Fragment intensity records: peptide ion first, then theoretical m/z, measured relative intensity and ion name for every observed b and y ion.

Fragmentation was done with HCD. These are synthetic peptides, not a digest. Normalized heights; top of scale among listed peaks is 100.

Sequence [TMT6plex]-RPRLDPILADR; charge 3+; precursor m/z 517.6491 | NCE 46
175.119 (100) y1
193.639 (1) b1 2+
290.146 (5) y2
320.216 (13) b3 2+
361.183 (7) y3
376.758 (15) b4 2+
386.271 (7) b1
434.272 (44) b5 2+
474.267 (16) y4
482.798 (4) b6 2+
483.324 (5) b2
539.340 (4) b7 2+
583.338 (2) y10 2+
587.351 (7) y5
639.425 (2) b3
684.404 (77) y6
688.914 (2) b10 2+
799.431 (2) y7
912.515 (1) y8

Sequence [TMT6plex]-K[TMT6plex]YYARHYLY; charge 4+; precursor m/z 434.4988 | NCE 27
182.081 (24) y1
295.165 (3) y2
380.903 (4) b5 3+
426.589 (42) b6 3+
457.281 (1) b3 2+
480.943 (100) b7 3+
518.638 (70) b8 3+
570.850 (13) b5 2+
639.380 (6) b6 2+
720.911 (9) b7 2+

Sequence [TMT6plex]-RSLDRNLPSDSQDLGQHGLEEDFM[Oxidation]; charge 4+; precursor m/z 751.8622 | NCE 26
166.053 (72) y1
313.122 (26) y2
428.149 (5) y3
461.923 (1) b10 3+
533.620 (2) b12 3+
542.825 (2) b7 2+
557.191 (2) y4
571.962 (6) b13 3+
609.657 (3) b14 3+
628.664 (2) b15 3+
671.350 (2) b16 3+
692.381 (13) b10 2+
701.414 (2) b4
717.036 (5) b17 3+
773.738 (14) b19 3+
799.926 (1) b12 2+
816.753 (23) b20 3+
857.440 (11) b13 2+
859.767 (20) b21 3+
898.109 (100) b22 3+
913.982 (1) b14 2+
942.492 (1) b15 2+
947.132 (49) b23 3+
1006.522 (5) b16 2+

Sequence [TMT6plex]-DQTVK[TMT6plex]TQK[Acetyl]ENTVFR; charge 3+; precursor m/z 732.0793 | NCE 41
175.119 (100) y1
322.187 (23) y2
345.197 (97) b1
421.256 (14) y3
473.256 (48) b2
515.818 (32) b5 2+
522.303 (10) y4
566.342 (15) b6 2+
574.303 (57) b3
630.372 (25) b7 2+
636.346 (34) y5
673.372 (30) b4
715.424 (13) b8 2+
765.389 (14) y6
779.946 (13) b9 2+
836.967 (10) b10 2+
935.495 (12) y7
1010.559 (3) b13 2+
1030.630 (3) b5
1063.553 (8) y8
1164.601 (15) y9

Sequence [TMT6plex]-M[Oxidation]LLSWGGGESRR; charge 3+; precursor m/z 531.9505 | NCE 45
166.114 (4) y2 2+
175.119 (100) y1
209.630 (30) y3 2+
302.662 (4) y5 2+
331.172 (9) y6 2+
331.220 (4) y2
359.683 (16) y7 2+
377.206 (46) b1
418.252 (13) y3
452.723 (24) y8 2+
490.290 (37) b2
496.239 (14) y9 2+
552.781 (10) y10 2+
603.374 (12) b3
604.316 (3) y5
609.323 (8) y11 2+
661.338 (9) y6
690.406 (8) b4
718.359 (27) y7
904.438 (5) y8
991.470 (7) y9
1104.554 (2) y10
1217.639 (3) y11

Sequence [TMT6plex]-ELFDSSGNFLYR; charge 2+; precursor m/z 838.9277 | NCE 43
175.119 (70) y1
338.182 (13) y2
359.213 (100) b1
451.266 (9) y3
472.297 (42) b2
598.335 (7) y4
619.365 (19) b3
712.378 (3) y5
734.392 (46) b4
769.399 (6) y6
821.424 (12) b5
856.431 (5) y7
908.456 (7) b6
943.463 (45) y8
965.478 (15) b7
1058.490 (8) y9
1079.521 (27) b8
1205.559 (6) y10
1226.589 (5) b9
1318.643 (7) y11
1502.736 (3) b11

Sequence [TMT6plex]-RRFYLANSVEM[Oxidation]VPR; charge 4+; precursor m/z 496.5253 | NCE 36
175.119 (63) y1
272.172 (67) y2
345.224 (14) b3 2+
346.213 (6) b6 3+
371.240 (29) y3
384.228 (27) b7 3+
413.238 (20) b8 3+
426.756 (4) b4 2+
483.298 (10) b5 2+
489.275 (2) b10 3+
518.276 (37) y4
518.816 (35) b6 2+
575.838 (100) b7 2+
619.354 (84) b8 2+
647.318 (61) y5
668.888 (14) b9 2+
733.409 (18) b10 2+
746.387 (4) y6

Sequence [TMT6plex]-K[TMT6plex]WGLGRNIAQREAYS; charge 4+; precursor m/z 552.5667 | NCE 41
106.050 (63) y1
269.113 (63) y2
294.218 (89) b1 2+
386.250 (81) b6 3+
387.257 (28) b2 2+
415.768 (100) b3 2+
424.264 (60) b7 3+
461.959 (44) b8 3+
472.310 (89) b4 2+
485.638 (58) b9 3+
500.821 (84) b5 2+
528.324 (91) b10 3+
587.428 (19) b1
625.294 (19) y5
635.893 (12) b7 2+
717.876 (35) y13 2+
727.953 (25) b9 2+
753.353 (40) y6
791.983 (35) b10 2+
810.916 (37) y14 2+
824.390 (98) y7
937.474 (39) y8
1051.517 (35) y9

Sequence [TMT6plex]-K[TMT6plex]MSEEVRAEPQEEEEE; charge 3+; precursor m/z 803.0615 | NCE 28
148.060 (63) y1
277.103 (30) y2
294.218 (10) b1 2+
359.738 (8) b2 2+
403.254 (6) b3 2+
406.146 (11) y3
467.775 (13) b4 2+
532.297 (24) b5 2+
535.188 (8) y4
581.831 (6) b6 2+
587.428 (3) b1
659.881 (13) b7 2+
664.231 (5) y5
695.400 (8) b8 2+
759.921 (100) b9 2+
808.448 (5) b10 2+
872.477 (25) b11 2+
889.342 (25) y7
936.998 (25) b12 2+
1001.519 (32) b13 2+
1063.586 (3) b5
1066.041 (35) b14 2+
1130.562 (10) b15 2+
1344.591 (2) y11

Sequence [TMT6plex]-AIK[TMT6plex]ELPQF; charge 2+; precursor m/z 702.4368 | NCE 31
294.145 (7) y2
301.207 (10) b1
391.198 (38) y3
414.291 (9) b2
450.800 (42) b4 2+
507.342 (100) b5 2+
555.868 (19) b6 2+
619.897 (83) b7 2+
900.592 (30) b4
990.582 (7) y6
1013.676 (75) b5
1103.666 (9) y7

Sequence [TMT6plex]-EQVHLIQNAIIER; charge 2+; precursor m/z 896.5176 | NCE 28
175.119 (86) y1
304.162 (14) y2
359.213 (59) b1
417.246 (18) y3
487.271 (73) b2
539.316 (5) b7 2+
586.340 (100) b3
596.338 (18) b8 2+
601.367 (9) y5
631.856 (64) b9 2+
653.385 (9) y11 2+
688.398 (41) b10 2+
715.410 (18) y6
717.415 (9) y12 2+
723.399 (73) b4
744.940 (14) b11 2+
809.462 (14) b12 2+
836.483 (68) b5
843.468 (50) y7
949.567 (41) b6
956.552 (59) y8
1069.636 (41) y9
1077.625 (14) b7
1206.695 (64) y10
1305.764 (14) y11
1433.822 (14) y12
1617.916 (9) b12